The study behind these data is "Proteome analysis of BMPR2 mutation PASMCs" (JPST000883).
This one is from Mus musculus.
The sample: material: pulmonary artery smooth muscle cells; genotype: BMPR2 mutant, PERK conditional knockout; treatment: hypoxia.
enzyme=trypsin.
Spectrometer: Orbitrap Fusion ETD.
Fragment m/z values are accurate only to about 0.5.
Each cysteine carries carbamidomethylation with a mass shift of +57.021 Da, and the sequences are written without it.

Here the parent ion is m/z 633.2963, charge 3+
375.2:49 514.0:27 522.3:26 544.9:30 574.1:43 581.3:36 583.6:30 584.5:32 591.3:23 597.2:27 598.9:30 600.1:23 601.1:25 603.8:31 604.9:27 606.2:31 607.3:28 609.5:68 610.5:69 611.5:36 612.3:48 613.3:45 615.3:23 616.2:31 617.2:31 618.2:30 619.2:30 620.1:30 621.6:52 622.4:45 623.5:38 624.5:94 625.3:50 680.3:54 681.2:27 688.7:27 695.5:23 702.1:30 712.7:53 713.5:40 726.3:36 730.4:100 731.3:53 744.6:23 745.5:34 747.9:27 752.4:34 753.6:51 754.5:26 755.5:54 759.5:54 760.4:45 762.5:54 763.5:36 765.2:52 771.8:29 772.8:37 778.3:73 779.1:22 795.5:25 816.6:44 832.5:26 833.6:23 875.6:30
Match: NKNNACGITNMASFPKM [99%]
Calculated mass: 1896.8645 Da | Precursor mass error: +1.4 ppm | Cleavages seen: 8 of 16 | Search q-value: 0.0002 | From protein: Cathepsin K (Ctsk, P55097) | Precursor neutral mass: 1896.867 Da
Peak identities: {"y3": 375.2, "y9++": 514.0, "y4": 522.3, "y5-H2O": 591.3, "y11++": 598.9, "b11-H2O++": 601.1, "y5": 609.5, "y6": 680.3, "y6 isotope": 681.2, "b7": 759.5, "b14++": 762.5, "y14++": 771.8}